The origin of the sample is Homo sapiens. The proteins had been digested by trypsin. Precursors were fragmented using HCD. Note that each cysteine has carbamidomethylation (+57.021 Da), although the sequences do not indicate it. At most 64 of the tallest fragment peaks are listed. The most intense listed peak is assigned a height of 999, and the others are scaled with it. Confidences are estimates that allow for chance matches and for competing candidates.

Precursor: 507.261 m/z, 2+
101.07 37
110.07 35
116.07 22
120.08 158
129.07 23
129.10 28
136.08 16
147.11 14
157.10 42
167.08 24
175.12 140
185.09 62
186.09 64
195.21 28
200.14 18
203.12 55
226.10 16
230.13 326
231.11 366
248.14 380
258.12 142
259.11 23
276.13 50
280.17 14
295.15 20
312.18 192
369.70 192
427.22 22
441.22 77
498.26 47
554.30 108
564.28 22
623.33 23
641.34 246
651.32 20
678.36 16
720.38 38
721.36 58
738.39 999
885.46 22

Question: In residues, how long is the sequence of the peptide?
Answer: Number of residues: 8.

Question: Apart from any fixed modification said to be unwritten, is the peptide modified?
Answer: No, none.

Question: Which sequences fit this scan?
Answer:
  QFPSLEHR 0.99

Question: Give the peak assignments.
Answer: 101.07 [a1+]; 110.07 [H immonium]; 120.08 [F immonium]; 157.10 [internal-PS-CO]; 167.08 [internal-PS-H2O]; 175.12 [y1+]; 185.09 [internal-PS]; 248.14 [a2+]; 258.12 [b2-H2O+]; 259.11 [b2-NH3+]; 276.13 [b2+]; 295.15 [y2-NH3+]; 312.18 [y2+]; 369.70 [y6++]; 427.22 [internal-PSLE]; 441.22 [y3+]; 498.26 [precursor-H2O++]; 554.30 [y4+]; 564.28 [internal-PSLEH]; 623.33 [y5-H2O+]; 641.34 [y5+]; 720.38 [y6-H2O+]; 721.36 [y6-NH3+]; 738.39 [y6+]; 885.46 [y7+]